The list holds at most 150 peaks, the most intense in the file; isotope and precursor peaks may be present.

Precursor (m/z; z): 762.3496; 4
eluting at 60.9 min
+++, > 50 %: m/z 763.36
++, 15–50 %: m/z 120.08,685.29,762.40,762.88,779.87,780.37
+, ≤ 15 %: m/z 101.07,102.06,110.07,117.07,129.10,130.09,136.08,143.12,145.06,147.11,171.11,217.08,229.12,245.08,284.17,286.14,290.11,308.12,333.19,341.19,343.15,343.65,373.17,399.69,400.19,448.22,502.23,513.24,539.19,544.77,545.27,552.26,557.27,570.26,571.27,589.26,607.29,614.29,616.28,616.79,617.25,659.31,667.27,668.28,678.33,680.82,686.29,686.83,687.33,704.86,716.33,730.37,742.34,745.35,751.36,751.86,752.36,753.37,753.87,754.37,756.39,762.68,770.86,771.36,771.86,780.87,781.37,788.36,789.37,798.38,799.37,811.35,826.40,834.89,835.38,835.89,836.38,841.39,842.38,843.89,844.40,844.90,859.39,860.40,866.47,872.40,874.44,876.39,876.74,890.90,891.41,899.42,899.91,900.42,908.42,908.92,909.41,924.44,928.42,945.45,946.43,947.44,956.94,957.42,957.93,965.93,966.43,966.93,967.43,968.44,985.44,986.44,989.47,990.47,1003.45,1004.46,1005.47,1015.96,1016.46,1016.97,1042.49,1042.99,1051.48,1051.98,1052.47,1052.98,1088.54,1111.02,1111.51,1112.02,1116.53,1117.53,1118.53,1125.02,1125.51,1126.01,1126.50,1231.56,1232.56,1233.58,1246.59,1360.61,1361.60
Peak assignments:
| m/z | ion |
|---|---|
| 147.11 | y1 +K |
| 284.17 | y2 +H |
| 341.19 | y3 +G |
| 513.24 | y5 +GD |
| 570.26 | y6 +G |
| 685.29 | y7 +N[+0.9840] |
| 343.15 | y7++ |
| 798.38 | y8 +L |
| 399.69 | y8++ |
| 945.45 | y9 +F |
| 686.83 | y13++ |
| 751.36 | y14++ +E |
| 779.87 | y15++ +G |
| 843.89 | y16++ +Q |
| 908.42 | y17++ +E |
| 965.93 | y18++ +D |
| 145.06 | b2 +GS |
| 308.12 | b3 +Y |
| 659.31 | b6 +LTH |
| 788.36 | b7 +E |
| 859.39 | b8 +A |
| 946.43 | b9 +S |
| 1003.45 | b10 +G |
| 502.23 | b10++ |
| 1116.53 | b11 +L |
| 1231.56 | b12 +D |
| 616.28 | b12++ |
| 1360.61 | b13 +E |
| 1015.96 | b19++ |
| 1051.48 | b20++ +A |
| 1125.02 | b21++ +F |
| 129.10 | y1-H2O |
| 130.09 | y1-NH3 |
| 667.27 | y7-H2O |
| 678.33 | y13-NH3++ |
| 742.34 | y14-H2O++ |
| 770.86 | y15-H2O++ |
| 834.89 | y16-H2O++ |
| 835.38 | y16-NH3++ |
| 899.42 | y17-H2O++ |
| 957.42 | y18-NH3++ |
| 290.11 | b3-H2O |
| 841.39 | b8-H2O |
| 928.42 | b9-H2O |
| 985.44 | b10-H2O |
| 117.07 | a2 |
| 1088.54 | a11 |
| 143.12 | int(GL-CO) |
| 171.11 | int(GL) |
| 217.08 | int(DE-CO) |
| 229.12 | int(LD) |
| 245.08 | int(DE) |
| 286.14 | int(GLD) |
| 373.17 | int(SGLD) |
| 101.07 | Imm-Q |
| 102.06 | Imm-E |
| 110.07 | Imm-H |
| 120.08 | Imm-F |
| 136.08 | Imm-Y |
| 343.65 | y7++ iso1 |
| 400.19 | y8++ iso1 |
| 571.27 | y6 iso1 |
| 616.79 | b12++ iso1 |
| 668.28 | y7-H2O iso1 |
| 686.29 | y7 iso1 |
| 687.33 | y13++ iso1 |
| 751.86 | y14++ iso1 |
| 752.36 | y14++ iso2 |
| 771.36 | y15-H2O++ iso1 |
| 771.86 | y15-H2O++ iso2 |
| 780.37 | y15++ iso1 |
| 780.87 | y15++ iso2 |
| 781.37 | y15++ iso3 |
| 799.37 | y8 iso1 |
| 835.89 | y16-NH3++ iso1 |
| 836.38 | y16-NH3++ iso2 |
| 844.40 | y16++ iso1 |
| 844.90 | y16++ iso2 |
| 860.40 | b8 iso1 |
| 899.91 | y17-H2O++ iso1 |
| 900.42 | y17-H2O++ iso2 |
| 908.92 | y17++ iso1 |
| 947.44 | b9 iso1 |
| 957.93 | y18-NH3++ iso1 |
| 966.43 | y18++ iso1 |
| 966.93 | y18++ iso2 |
| 967.43 | y18++ iso3 |
| 986.44 | b10-H2O iso1 |
| 1004.46 | b10 iso1 |
| 1016.46 | b19++ iso1 |
| 1051.98 | b20++ iso1 |
| 1052.47 | b20++ iso2 |
| 1052.98 | b20++ iso3 |
| 1117.53 | b11 iso1 |
| 1118.53 | b11 iso2 |
| 1125.51 | b21++ iso1 |
| 1126.01 | b21++ iso2 |
| 1126.50 | b21++ iso3 |
| 1232.56 | b12 iso1 |
Match: GSYLTHEASGLDEQGEAREAFLN[+0.9840]GGDGHK (99%)
Molecular formula: C128H192N38O49; Monoisotopic mass: 3045.3700 Da; Precursor error: -0.2 ppm; Explained intensity: 67%; Bonds covered: 22 of 28; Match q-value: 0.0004; Protein match: Cell adhesion molecule 4 (Cadm4, Q8R464); Position in protein: 353-381; Order taken from the database: G1-S2, L4-H6, A17-E19, G25-D26

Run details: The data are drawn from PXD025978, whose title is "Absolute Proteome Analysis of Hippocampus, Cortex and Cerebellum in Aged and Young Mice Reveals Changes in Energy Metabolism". The biological material was derived from Mus musculus. Conditions of this sample: strain: C57BL/10J; extract: SDS lysate, MED FASP LysC and trypsin digest. Protein digestion was performed with trypsin. These are HCD spectra acquired on Q Exactive HF.